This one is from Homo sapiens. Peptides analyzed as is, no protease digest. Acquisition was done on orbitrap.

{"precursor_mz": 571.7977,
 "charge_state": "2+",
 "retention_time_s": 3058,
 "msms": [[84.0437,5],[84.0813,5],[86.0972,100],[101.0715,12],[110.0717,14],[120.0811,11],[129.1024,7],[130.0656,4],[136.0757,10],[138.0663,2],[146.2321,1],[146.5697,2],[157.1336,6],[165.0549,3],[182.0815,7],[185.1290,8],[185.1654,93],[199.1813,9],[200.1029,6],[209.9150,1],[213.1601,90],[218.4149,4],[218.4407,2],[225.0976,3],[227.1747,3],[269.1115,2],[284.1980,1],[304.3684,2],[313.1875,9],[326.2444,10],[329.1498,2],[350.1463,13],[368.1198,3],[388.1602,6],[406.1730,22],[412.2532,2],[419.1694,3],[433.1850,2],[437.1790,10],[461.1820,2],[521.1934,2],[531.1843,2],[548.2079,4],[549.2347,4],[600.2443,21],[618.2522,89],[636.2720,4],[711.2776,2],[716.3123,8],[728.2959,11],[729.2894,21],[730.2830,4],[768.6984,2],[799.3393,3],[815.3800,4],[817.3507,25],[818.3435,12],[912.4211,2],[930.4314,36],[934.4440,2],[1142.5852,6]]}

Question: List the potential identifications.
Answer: VLIAQPDHSY
Match confidence: firm, 99%

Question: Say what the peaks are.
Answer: {"84.0437": "imm Q-17", "86.0972": "imm L/I", "101.0715": "imm Q", "110.0717": "imm H", "136.0757": "imm Y", "157.1336": "int IA-28", "182.0815": "y1", "185.1290": "int IA", "185.1654": "a2", "199.1813": "int LI-28", "200.1029": "int AQ", "213.1601": "b2", "225.0976": "int HS", "227.1747": "int LI", "269.1115": "y2", "313.1875": "int IAQ", "326.2444": "b3", "350.1463": "int PDH", "388.1602": "y3-18", "406.1730": "y3", "437.1790": "int PDHS", "600.2443": "y5-18", "618.2522": "y5", "728.2959": "y6-18", "729.2894": "y6-17", "799.3393": "y7-18", "817.3507": "y7", "912.4211": "y8-18", "930.4314": "y8", "1142.5852": "precursor"}

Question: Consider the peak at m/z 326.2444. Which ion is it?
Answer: m/z 326.2444 represents b3, namely the first 3 residues (VLI), charge 1+.

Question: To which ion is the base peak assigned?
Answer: The ion at m/z 86.0972 is imm L/I, corresponding to the immonium ion of leucine or isoleucine.

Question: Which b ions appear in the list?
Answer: b2 and b3.